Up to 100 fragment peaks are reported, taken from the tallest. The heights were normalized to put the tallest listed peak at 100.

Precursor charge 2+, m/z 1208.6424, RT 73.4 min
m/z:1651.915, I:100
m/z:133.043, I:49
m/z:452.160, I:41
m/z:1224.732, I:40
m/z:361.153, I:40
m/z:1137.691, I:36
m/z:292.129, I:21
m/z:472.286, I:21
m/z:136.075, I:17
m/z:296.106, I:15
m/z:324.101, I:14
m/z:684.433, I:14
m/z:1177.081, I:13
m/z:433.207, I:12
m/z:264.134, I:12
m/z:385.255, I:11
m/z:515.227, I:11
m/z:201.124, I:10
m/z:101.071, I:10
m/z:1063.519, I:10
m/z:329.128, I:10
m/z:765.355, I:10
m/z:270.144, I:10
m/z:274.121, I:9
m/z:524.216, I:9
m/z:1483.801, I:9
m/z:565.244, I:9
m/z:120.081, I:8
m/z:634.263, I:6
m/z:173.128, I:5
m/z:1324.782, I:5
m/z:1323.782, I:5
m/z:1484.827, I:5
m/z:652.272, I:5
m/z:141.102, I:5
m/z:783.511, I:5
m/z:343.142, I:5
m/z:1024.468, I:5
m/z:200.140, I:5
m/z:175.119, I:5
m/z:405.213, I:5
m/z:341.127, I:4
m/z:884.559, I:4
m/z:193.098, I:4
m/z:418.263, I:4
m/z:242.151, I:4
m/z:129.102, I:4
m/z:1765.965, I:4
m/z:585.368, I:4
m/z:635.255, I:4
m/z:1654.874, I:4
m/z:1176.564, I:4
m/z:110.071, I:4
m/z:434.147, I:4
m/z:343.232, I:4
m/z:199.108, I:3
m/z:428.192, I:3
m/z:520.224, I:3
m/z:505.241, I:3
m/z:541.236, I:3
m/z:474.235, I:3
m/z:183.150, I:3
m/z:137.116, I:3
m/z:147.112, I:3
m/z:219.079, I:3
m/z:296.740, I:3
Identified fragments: y1 +R 175.119, y3 +PL 385.255, y4 +S 472.286, y5 +I 585.368, y6 +V 684.433, y7 +V 783.511, y8 +T 884.559, y11 +PGV 1137.691, y12 +S 1224.732, y13 +V 1323.782, y14 +C[Carbamidomethyl] 1483.801, y16 +PA 1651.915, b2 +SL 201.124, b3 +C[Carbamidomethyl] 361.153, b4 +Y 524.216, b5 +Q 652.272, b6 +L 765.355, b3-H2O 343.142, b5-H2O 634.263, b5-NH3 635.255, a2 173.128, int. QL 242.151, int. YQ-CO 264.134, int. LC[Carbamidomethyl] 274.121, int. YQ 292.129, int. C[Carbamidomethyl]Y-CO 296.106, int. C[Carbamidomethyl]Y 324.101, int. PAC[Carbamidomethyl] 329.128, int. YQL 405.213, int. PAC[Carbamidomethyl]V 428.192, int. C[Carbamidomethyl]YQ 452.160, int. PAC[Carbamidomethyl]VS 515.227, int. LC[Carbamidomethyl]YQ 565.244, imm. Q 101.071, imm. C(cam) 133.043, imm. Y 136.075, y13 iso1 1324.782
Interpretation: SLC[Carbamidomethyl]YQLPAC[Carbamidomethyl]VSPGVTVVISPLR, 99%
Modified residues: carbamidomethylation on C3 and carbamidomethylation on C9; Calculated monoisotopic mass: 2415.2654 Da; Error: +2.0 ppm; From protein: RecQ-like DNA helicase BLM (BLM, P54132); Position in protein: 696-717; Observed mass: 2415.270 Da

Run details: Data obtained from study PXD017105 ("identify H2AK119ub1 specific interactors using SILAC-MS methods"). Sample organism: Homo sapiens. Recorded for this sample: strain: HEK293T; material: nuclear extract pull-down; extract: mononucleosome pull-down, in-gel digest; bait: H2AK119ub1 mononucleosome and unmodified H2A mononucleosome mixed. The protease here was trypsin. Peptides were fragmented with HCD and the spectra were recorded on Q Exactive.